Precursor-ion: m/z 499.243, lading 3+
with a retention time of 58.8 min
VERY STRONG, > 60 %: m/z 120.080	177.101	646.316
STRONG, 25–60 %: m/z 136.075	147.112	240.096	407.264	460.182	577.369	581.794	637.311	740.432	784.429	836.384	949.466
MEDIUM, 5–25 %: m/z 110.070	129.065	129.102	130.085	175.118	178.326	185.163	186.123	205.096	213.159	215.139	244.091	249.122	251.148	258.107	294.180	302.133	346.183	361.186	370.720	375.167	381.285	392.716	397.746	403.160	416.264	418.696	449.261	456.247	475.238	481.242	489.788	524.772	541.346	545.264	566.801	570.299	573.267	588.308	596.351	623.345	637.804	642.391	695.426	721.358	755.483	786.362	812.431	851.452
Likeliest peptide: GFENVLDAEW(diox)RK (85%)
Modifications: dioxidation on W10 | Elemental formula: C66H98N18O22 | Calculated mass: 1494.7103 Da | Share of listed intensity explained: 41% | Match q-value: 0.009 | Measured neutral mass: 1494.707 Da | Residues whose order the peaks leave open: G1-F2, A8-R11
Interpreted peaks:
m/z 646.316: y10^2
m/z 177.101: a2
m/z 120.080: imm F
m/z 581.794: y9^2
m/z 637.311: y10-18^2
m/z 147.112: y1
m/z 836.384: y6
m/z 949.466: y7
m/z 721.358: y5
m/z 637.804: y10-17^2
m/z 205.096: b2
m/z 475.238: y7^2
m/z 524.772: y8^2
m/z 418.696: y6^2
m/z 130.085: y1-17
m/z 129.102: y1-18
m/z 361.186: y5^2

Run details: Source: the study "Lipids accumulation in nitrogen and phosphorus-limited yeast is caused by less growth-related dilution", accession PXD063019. The study's record names Yarrowia lipolytica and Rhodotorula toruloides. Sample details: strain: IFO0880; material: cells; method: label-free data-dependent acquisition, Orbitrap Fusion Lumos. Digested with trypsin. MS/MS fragmentation: HCD.